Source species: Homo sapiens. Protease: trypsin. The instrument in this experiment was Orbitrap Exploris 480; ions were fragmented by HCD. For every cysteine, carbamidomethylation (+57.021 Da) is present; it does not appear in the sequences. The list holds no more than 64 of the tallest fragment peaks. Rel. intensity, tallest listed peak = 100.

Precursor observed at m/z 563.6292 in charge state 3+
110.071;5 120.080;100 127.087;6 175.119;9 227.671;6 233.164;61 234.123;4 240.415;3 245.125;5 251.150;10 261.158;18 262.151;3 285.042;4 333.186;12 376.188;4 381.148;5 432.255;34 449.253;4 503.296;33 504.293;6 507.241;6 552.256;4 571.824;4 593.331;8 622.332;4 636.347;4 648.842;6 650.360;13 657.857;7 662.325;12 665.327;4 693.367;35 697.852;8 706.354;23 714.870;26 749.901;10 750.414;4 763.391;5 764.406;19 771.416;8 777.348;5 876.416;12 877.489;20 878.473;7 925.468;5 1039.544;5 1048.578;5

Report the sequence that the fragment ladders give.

With m/z 563.6292 and charge 3+, the precursor has a neutral mass of 1687.866 Da.

y ions, from the C-terminus, starting at water plus a proton (19.018):
y1 175.119: +156.101 = R
y2 262.151: +87.032 = S
y3 333.186: +71.035 = A
y4 432.255: +99.069 = V
y5 503.296: +71.041 = A
y6 650.360: +147.064 = F
y7 764.406: +114.046 = N
y8 877.489: +113.083 = L/I
y9 1048.578: +171.089 = K(+43.01)
The last y ion falls 640.30 short of MH+, which corresponds to an unresolved gap

Starting from a proton (1.007), the b series reads from the N-terminus:
b2 261.158: +260.151 = a gap that could be F + L/I
b3 376.188: +115.030 = D
b ion 1039.544: +663.356 = an unresolved gap

The complement of y 1048.578 lies 265.11 from b 376.188: a gap that could be H + Q

Combined: <gap 260.151>D<gap 265.11>K(carb)LNFAVASR. These steps give only the mass of each gap. Mass does not tell L from I, so L stands for either.

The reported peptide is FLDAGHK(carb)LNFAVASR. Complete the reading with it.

- FL: calculated 260.152, observed 260.151
- AGH: calculated 265.117, observed 265.11
Total: 1687.879 Da calculated, 1687.866 Da from the precursor.

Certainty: fairly confident, 90%
Labelled peaks:
immonium H 110.071
immonium F 120.080
y1 175.119
a2 233.164
y2-NH3 245.125
b2 261.158
y2 262.151
y3 333.186
b3 376.188
y4 432.255
y5 503.296
y10++ 593.331
y12-NH3++ 648.842
y6 650.360
y13-NH3++ 706.354
y13++ 714.870
y7 764.406
y14++ 771.416
y8 877.489
b9 1039.544
y9 1048.578